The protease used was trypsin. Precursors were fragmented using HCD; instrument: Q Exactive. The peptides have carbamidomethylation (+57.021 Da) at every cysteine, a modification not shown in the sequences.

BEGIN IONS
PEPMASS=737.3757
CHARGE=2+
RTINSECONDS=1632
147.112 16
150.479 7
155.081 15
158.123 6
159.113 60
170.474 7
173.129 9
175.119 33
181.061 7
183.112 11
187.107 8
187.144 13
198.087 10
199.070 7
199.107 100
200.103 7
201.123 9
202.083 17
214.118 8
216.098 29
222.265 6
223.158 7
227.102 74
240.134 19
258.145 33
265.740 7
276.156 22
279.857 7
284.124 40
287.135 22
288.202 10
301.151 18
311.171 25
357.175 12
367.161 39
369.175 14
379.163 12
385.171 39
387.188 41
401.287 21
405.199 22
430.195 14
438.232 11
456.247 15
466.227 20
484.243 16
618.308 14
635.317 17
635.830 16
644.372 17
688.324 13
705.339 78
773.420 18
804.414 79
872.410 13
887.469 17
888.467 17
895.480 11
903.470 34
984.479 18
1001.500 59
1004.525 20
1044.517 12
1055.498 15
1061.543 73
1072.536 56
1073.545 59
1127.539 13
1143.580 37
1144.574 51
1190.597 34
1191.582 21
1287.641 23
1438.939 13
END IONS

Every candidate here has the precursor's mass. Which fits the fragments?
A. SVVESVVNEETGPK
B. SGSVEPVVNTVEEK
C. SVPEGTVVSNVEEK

Answer: C

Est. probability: 99%
Ions assigned: 147.112 -> y1, 276.156 -> y2, 405.199 -> y3, 618.308 -> y5, 705.339 -> y6, 804.414 -> y7, 903.470 -> y8, 1004.525 -> y9, 1061.543 -> y10, 1190.597 -> y11, 1287.641 -> y12, 187.107 -> b2, 258.145 -> y2-H2O, 387.188 -> y3-H2O, 1044.517 -> y10-NH3, 635.317 -> y12-H2O^2, 159.113 -> a2, 284.124 -> internal PEG, 301.151 -> internal VSN, 385.171 -> internal PEGT, 430.195 -> internal SNVE, 484.243 -> internal PEGTV